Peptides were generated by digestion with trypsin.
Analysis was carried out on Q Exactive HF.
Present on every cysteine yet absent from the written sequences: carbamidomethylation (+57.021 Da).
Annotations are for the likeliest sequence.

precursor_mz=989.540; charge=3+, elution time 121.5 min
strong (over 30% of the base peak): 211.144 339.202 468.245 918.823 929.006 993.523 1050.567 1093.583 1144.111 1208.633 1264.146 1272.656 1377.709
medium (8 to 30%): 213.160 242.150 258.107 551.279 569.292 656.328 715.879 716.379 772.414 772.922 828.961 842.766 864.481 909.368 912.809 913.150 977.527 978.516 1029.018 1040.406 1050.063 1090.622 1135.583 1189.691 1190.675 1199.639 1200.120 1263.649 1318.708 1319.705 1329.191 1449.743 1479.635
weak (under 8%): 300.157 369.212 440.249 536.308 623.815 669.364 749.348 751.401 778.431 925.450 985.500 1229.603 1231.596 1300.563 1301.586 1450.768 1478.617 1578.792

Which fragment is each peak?
y10++: 623.815
y12++: 715.879
y13++: 772.414
y14++: 828.961
y15++: 864.481
y16++: 929.006
y17++: 993.523
y18++: 1050.063
y19++: 1093.583
y20++: 1144.111
y21++: 1208.633
y22++: 1272.656
y23++: 1329.191
y24++: 1377.709
y24+++: 918.823
b2: 213.160
y10-NH3: 1229.603
y20-NH3++: 1135.583
y21-H2O++: 1199.639
y21-NH3++: 1200.120
y22-H2O++: 1263.649
y22-NH3++: 1264.146
PL internal: 211.144
LQ internal: 242.150
QE internal: 258.107
PLQ internal: 339.202
PLQE internal: 468.245
PLQET internal: 569.292
PLQETS internal: 656.328
y12++ isotope: 716.379
y13++ isotope: 772.922
y18++ isotope: 1050.567

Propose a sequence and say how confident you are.
- LVPLQETSIEEAILAINATWVTENRR | high